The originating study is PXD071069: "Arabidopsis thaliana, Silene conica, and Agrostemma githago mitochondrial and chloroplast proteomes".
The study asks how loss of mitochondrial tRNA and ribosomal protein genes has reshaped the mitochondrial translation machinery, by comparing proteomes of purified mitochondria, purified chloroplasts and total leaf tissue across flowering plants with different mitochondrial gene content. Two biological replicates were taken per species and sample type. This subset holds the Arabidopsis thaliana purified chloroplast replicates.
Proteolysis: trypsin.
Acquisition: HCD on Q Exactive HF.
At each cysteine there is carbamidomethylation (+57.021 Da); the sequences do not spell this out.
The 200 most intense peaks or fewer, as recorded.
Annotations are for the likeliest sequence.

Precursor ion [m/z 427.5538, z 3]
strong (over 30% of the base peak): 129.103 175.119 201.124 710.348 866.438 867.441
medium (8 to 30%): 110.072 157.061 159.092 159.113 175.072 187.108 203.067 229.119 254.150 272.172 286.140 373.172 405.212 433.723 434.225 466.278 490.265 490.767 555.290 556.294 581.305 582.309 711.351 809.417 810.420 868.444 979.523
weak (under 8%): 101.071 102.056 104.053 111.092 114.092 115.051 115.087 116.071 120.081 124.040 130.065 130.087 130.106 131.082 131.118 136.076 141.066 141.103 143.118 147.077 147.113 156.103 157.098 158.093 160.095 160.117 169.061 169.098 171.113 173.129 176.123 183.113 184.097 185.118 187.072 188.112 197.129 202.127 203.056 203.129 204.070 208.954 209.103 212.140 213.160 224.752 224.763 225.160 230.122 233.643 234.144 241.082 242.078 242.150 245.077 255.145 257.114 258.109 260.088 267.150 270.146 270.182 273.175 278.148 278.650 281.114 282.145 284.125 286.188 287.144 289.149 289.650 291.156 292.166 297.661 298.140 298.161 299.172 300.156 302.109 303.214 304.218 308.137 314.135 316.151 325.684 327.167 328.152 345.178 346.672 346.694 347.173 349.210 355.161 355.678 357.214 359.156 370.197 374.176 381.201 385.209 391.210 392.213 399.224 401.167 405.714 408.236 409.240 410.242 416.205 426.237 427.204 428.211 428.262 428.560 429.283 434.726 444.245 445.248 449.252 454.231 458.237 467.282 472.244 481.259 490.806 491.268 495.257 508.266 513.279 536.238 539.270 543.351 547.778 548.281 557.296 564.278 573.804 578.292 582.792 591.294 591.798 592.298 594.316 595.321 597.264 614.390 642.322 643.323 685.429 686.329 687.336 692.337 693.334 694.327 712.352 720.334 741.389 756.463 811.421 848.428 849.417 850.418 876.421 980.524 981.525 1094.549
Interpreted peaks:
y1 +R	175.119
y2 +K	303.214
y3 +Y	466.278
y3^2+	233.643
y4 +D	581.305
y4^2+	291.156
y5 +E	710.348
y5^2+	355.678
y6 +V	809.417
y6^2+	405.212
y7 +G	866.438
y7^2+	433.723
y8 +L	979.523
y8^2+	490.265
y9 +D	1094.549
y9^2+	547.778
y10^2+ +S	591.294
b2 +VS	187.108
b5 +DLG	472.244
y1-17	158.093
y2-17	286.188
y3-17	449.252
y4-17	564.278
y5-18	692.337
y5-18^2+	346.672
y7-18	848.428
y7-17	849.417
y8-18^2+	481.259
y9-17^2+	539.270
b2-18	169.098
b3-18	284.125
b5-18	454.231
a2	159.113
a5	444.245
int. GV-28	129.103
int. GV	157.098
int. SD-28	175.072
int. DL-28	201.124
int. SD	203.067
int. DL	229.119
int. ED	245.077
int. LGV	270.182
int. DLG	286.140
int. YK	292.166
int. SDL-18	298.140
int. SDL	316.151
int. SDLG	373.172
int. DLGV	385.209
int. LGVE	399.224
int. GVED	401.167
int. EDYK	536.238
imm. E	102.056
imm. Y	136.076
int. GV-28 iso1	130.106
a2 iso1	160.117
y1 iso1	176.123
b2 iso1	188.112
int. DL-28 iso1	202.127
int. SD iso1	204.070
int. DL iso1	230.122
y3^2+ iso1	234.144
int. DLG iso1	287.144
y2 iso1	304.218
y5-18^2+ iso1	347.173
int. SDLG iso1	374.176
y6^2+ iso1	405.714
y7^2+ iso1	434.225
y7^2+ iso2	434.726
a5 iso1	445.248
y3 iso1	467.282
y8^2+ iso1	490.767
y8^2+ iso2	491.268
y9^2+ iso1	548.281
y4 iso1	582.309
y10^2+ iso1	591.798
y10^2+ iso2	592.298
y5-18 iso1	693.334
y5 iso1	711.351
y5 iso2	712.352
y6 iso1	810.420
y6 iso2	811.421
y7-17 iso1	850.418
y7 iso1	867.441
y7 iso2	868.444
y8 iso1	980.524
y8 iso2	981.525
Matches:
1. VSDLGVEDYKR: confident, 99%
Modified residues: none
Molecular formula: C55H89N15O20
Calculated mass: 1279.6408 Da
Mass error: -1.0 ppm
Bond coverage: 10 of 10
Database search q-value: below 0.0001
Observed mass: 1279.640 Da
Residues the ladder does not order: none
Likely also present: VAAAPVSIK [z=2] - y1 147.113, b2 171.113, b3 242.150, b5 410.242, y5 543.351, y6 614.390, y7 685.429, y8 756.463